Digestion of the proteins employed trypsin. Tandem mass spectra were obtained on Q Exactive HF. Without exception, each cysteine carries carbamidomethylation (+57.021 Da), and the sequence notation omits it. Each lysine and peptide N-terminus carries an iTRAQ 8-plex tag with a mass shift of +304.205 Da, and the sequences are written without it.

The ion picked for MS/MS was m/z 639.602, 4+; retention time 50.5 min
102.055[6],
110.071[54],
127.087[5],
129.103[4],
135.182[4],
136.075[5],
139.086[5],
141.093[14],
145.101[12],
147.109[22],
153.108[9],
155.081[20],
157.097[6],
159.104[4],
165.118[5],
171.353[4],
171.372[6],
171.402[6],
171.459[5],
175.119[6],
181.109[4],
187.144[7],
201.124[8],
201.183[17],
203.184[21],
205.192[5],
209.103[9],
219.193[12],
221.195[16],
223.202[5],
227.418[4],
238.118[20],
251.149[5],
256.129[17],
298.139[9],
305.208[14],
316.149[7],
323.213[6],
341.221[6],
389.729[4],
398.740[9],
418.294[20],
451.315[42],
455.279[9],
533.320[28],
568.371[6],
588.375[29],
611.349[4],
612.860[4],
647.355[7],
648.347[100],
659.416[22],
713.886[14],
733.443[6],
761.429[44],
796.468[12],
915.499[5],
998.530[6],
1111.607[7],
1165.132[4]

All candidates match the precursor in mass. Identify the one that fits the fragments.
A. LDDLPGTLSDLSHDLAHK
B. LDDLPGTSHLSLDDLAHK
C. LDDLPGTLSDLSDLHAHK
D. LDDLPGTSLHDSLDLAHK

Option C. For the b and y ions, the match counts are 11 for A, 8 for B, 13 for C and 8 for D.

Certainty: 0.99
Ions assigned:
m/z 110.071: imm H
m/z 127.087: internal-PG-CO
m/z 155.081: internal-PG
m/z 181.109: internal-HA-CO
m/z 201.124: internal-LS
m/z 209.103: internal-HA
m/z 238.118: internal-PGT-H2O
m/z 251.149: internal-LH
m/z 256.129: internal-PGT
m/z 298.139: internal-LSD-H2O
m/z 305.208: cleaved tag
m/z 316.149: internal-LSD
m/z 398.740: y4++
m/z 418.294: b1+
m/z 451.315: y1+
m/z 455.279: y5++
m/z 533.320: b2+
m/z 588.375: y2+
m/z 648.347: b3+
m/z 659.416: y3+
m/z 713.886: y10++
m/z 761.429: b4+
m/z 796.468: y4+
m/z 915.499: b6+
m/z 998.530: b7-H2O+
m/z 1111.607: y7+